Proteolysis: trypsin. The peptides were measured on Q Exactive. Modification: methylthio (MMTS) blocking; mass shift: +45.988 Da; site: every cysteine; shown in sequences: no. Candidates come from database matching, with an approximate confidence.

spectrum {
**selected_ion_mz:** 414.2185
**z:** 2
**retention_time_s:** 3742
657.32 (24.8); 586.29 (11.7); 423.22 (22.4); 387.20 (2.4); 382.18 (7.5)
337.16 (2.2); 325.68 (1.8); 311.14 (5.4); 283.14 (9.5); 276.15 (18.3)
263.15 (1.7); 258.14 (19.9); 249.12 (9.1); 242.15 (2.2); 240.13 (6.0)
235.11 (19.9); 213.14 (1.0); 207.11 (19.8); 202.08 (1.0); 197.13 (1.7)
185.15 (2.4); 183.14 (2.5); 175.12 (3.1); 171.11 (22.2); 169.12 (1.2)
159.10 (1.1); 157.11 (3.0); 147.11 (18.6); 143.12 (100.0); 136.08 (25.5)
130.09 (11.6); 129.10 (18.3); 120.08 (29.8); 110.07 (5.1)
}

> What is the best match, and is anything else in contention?
  GLAYFEK - confident, 99%

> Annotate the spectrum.
ion	m/z
imm F	120.08
y1-NH3	130.09
imm Y	136.08
a2	143.12
y1	147.11
b2	171.11
internal AY-CO	207.11
internal AY	235.11
b3	242.15
y2-H2O	258.14
y2	276.15
internal YF-CO	283.14
internal YF	311.14
internal AYF	382.18
b4-H2O	387.20
y3	423.22
y4	586.29
y5	657.32